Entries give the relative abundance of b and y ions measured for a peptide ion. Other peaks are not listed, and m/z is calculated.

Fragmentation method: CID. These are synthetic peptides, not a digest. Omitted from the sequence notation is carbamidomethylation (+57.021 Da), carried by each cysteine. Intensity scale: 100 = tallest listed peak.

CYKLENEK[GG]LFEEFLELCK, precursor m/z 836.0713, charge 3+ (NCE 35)
mz=275.139 int=1 y4++;
mz=307.143 int=20 y2+;
mz=324.101 int=11 b2+;
mz=331.681 int=2 y5++;
mz=347.665 int=2 b5++;
mz=405.215 int=2 y6++;
mz=420.228 int=29 y3+;
mz=452.196 int=9 b3+;
mz=469.736 int=4 y7++;
mz=534.258 int=6 y8++;
mz=549.270 int=48 y4+;
mz=565.280 int=22 b4+;
mz=590.277 int=29 b8++;
mz=607.792 int=5 y9++;
mz=646.819 int=38 b9++;
mz=662.354 int=46 y5+;
mz=664.334 int=9 y10++;
mz=694.323 int=39 b5+;
mz=720.353 int=55 b10++;
mz=784.874 int=33 b11++;
mz=785.403 int=27 y11++;
mz=808.366 int=35 b6+;
mz=809.423 int=93 y6+;
mz=849.924 int=13 y12++;
mz=906.945 int=16 y13++;
mz=922.930 int=23 b13++;
mz=937.408 int=32 b7+;
mz=938.465 int=76 y7+;
mz=971.467 int=27 y14++;
mz=979.472 int=45 b14++;
mz=1028.009 int=14 y15++;
mz=1043.993 int=23 b15++;
mz=1067.508 int=81 y8+;
mz=1092.056 int=17 y16++;
mz=1100.535 int=24 b16++;
mz=1173.588 int=3 y17++;
mz=1179.546 int=13 b8+;
mz=1180.551 int=20 b17++;
mz=1214.576 int=100 y9+;
mz=1292.630 int=7 b9+;
mz=1327.660 int=32 y10+;
mz=1439.699 int=4 b10+;
mz=1569.798 int=2 y11+

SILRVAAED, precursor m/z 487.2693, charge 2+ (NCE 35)
mz=201.123 int=42 b2+;
mz=263.087 int=14 y2+;
mz=314.207 int=3 b3+;
mz=334.124 int=49 y3+;
mz=356.229 int=5 b7++;
mz=387.211 int=5 y7++;
mz=405.162 int=8 y4+;
mz=420.751 int=93 b8++;
mz=443.753 int=3 y8++;
mz=470.309 int=17 b4+;
mz=504.230 int=10 y5+;
mz=569.377 int=13 b5+;
mz=640.414 int=100 b6+;
mz=660.331 int=8 y6+;
mz=711.451 int=51 b7+;
mz=773.415 int=47 y7+;
mz=840.494 int=34 b8+

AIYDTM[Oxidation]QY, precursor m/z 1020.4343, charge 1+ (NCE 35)
mz=310.140 int=2 y2+;
mz=457.175 int=28 y3+;
mz=463.219 int=3 b4+;
mz=558.223 int=19 y4+;
mz=564.266 int=12 b5+;
mz=673.250 int=17 y5+;
mz=711.302 int=49 b6+;
mz=836.313 int=83 y6+;
mz=839.360 int=100 b7+;
mz=949.397 int=2 y7+

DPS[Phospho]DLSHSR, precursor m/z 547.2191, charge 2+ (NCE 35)
mz=175.119 int=3 y1+;
mz=262.151 int=2 y2+;
mz=300.167 int=1 y5++;
mz=357.680 int=1 y6++;
mz=380.085 int=1 b3+;
mz=399.210 int=3 y3+;
mz=441.179 int=86 y7++;
mz=460.163 int=2 b8++;
mz=486.242 int=4 y4+;
mz=489.706 int=100 y8++;
mz=495.112 int=3 b4+;
mz=599.326 int=3 y5+;
mz=714.353 int=5 y6+

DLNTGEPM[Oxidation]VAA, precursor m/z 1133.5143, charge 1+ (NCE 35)
mz=504.249 int=100 y5+;
mz=630.273 int=2 b6+;
mz=633.291 int=1 y6+;
mz=690.313 int=4 y7+;
mz=727.326 int=2 b7+;
mz=791.360 int=9 y8+;
mz=874.361 int=6 b8+;
mz=905.403 int=11 y9+;
mz=973.430 int=61 b9+;
mz=1018.487 int=1 y10+;
mz=1044.467 int=78 b10+

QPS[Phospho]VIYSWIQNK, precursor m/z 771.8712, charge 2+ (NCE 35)
mz=226.119 int=3 b2+;
mz=261.156 int=7 y2+;
mz=388.208 int=2 y6++;
mz=389.214 int=20 y3+;
mz=393.117 int=6 b3+;
mz=492.185 int=5 b4+;
mz=502.298 int=35 y4+;
mz=526.282 int=7 y8++;
mz=575.816 int=2 y9++;
mz=605.269 int=24 b5+;
mz=659.316 int=9 y10++;
mz=688.378 int=39 y5+;
mz=707.842 int=12 y11++;
mz=775.410 int=5 y6+;
mz=938.473 int=100 y7+;
mz=1041.444 int=3 b8+;
mz=1051.557 int=33 y8+;
mz=1150.625 int=2 y9+;
mz=1154.528 int=2 b9+;
mz=1282.587 int=4 b10+;
mz=1317.624 int=2 y10+;
mz=1396.630 int=4 b11+

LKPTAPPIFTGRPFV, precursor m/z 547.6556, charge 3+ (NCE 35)
mz=242.186 int=38 b2+;
mz=265.155 int=4 y2+;
mz=304.692 int=7 b6++;
mz=339.239 int=22 b3+;
mz=353.218 int=47 b7++;
mz=362.207 int=11 y3+;
mz=409.760 int=56 b8++;
mz=412.227 int=62 y7++;
mz=440.287 int=7 b4+;
mz=468.769 int=9 y8++;
mz=483.295 int=76 b9++;
mz=511.324 int=44 b5+;
mz=517.295 int=20 y9++;
mz=518.309 int=18 y4+;
mz=533.818 int=62 b10++;
mz=562.329 int=4 b11++;
mz=565.821 int=44 y10++;
mz=575.330 int=87 y5+;
mz=601.340 int=4 y11++;
mz=608.377 int=9 b6+;
mz=640.380 int=31 b12++;
mz=651.864 int=4 y12++;
mz=676.378 int=62 y6+;
mz=688.906 int=11 b13++;
mz=700.390 int=100 y13++;
mz=705.429 int=29 b7+;
mz=762.440 int=96 b14++;
mz=764.438 int=9 y14++;
mz=818.513 int=51 b8+;
mz=823.446 int=58 y7+;
mz=936.530 int=2 y8+;
mz=965.582 int=9 b9+

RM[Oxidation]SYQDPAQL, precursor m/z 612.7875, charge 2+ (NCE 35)
mz=260.160 int=6 y2+;
mz=304.144 int=1 b2+;
mz=331.198 int=1 y3+;
mz=391.176 int=2 b3+;
mz=428.250 int=33 y4+;
mz=447.692 int=5 b7++;
mz=483.211 int=23 b8++;
mz=543.277 int=9 y5+;
mz=547.240 int=100 b9++;
mz=554.239 int=5 b4+;
mz=671.336 int=1 y6+;
mz=682.298 int=15 b5+;
mz=797.325 int=56 b6+;
mz=834.399 int=1 y7+;
mz=894.377 int=1 b7+;
mz=921.431 int=1 y8+;
mz=965.415 int=20 b8+

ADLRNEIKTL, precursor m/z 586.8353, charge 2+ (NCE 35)
mz=187.071 int=3 b2+;
mz=233.150 int=8 y2+;
mz=361.245 int=5 y3+;
mz=406.717 int=2 b7++;
mz=437.261 int=2 y7++;
mz=456.257 int=4 b4+;
mz=470.764 int=7 b8++;
mz=474.329 int=7 y4+;
mz=493.803 int=100 y8++;
mz=521.288 int=47 b9++;
mz=551.317 int=6 y9++;
mz=570.299 int=5 b5+;
mz=699.342 int=14 b6+;
mz=717.414 int=2 y6+;
mz=812.426 int=41 b7+;
mz=940.521 int=31 b8+;
mz=986.599 int=3 y8+

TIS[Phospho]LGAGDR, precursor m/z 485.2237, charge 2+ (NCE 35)
mz=175.119 int=3 y1+;
mz=215.139 int=40 b2+;
mz=290.146 int=1 y2+;
mz=347.167 int=12 y3+;
mz=382.137 int=7 b3+;
mz=418.204 int=8 y4+;
mz=434.700 int=2 y8++;
mz=475.226 int=41 y5+;
mz=552.243 int=2 b5+;
mz=588.310 int=10 y6+;
mz=623.280 int=1 b6+;
mz=755.308 int=100 y7+;
mz=795.328 int=1 b8+

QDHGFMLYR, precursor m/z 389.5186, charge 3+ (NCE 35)
mz=175.119 int=8 y1+;
mz=219.590 int=10 b4++;
mz=226.137 int=17 y3++;
mz=244.093 int=2 b2+;
mz=291.657 int=17 y4++;
mz=293.124 int=15 b5++;
mz=338.182 int=80 y2+;
mz=358.645 int=12 b6++;
mz=365.191 int=5 y5++;
mz=381.152 int=14 b3+;
mz=415.187 int=5 b7++;
mz=438.173 int=2 b4+;
mz=451.266 int=100 y3+;
mz=462.231 int=3 y7++;
mz=496.718 int=3 b8++;
mz=519.745 int=12 y8++;
mz=582.307 int=29 y4+;
mz=585.242 int=10 b5+;
mz=716.282 int=7 b6+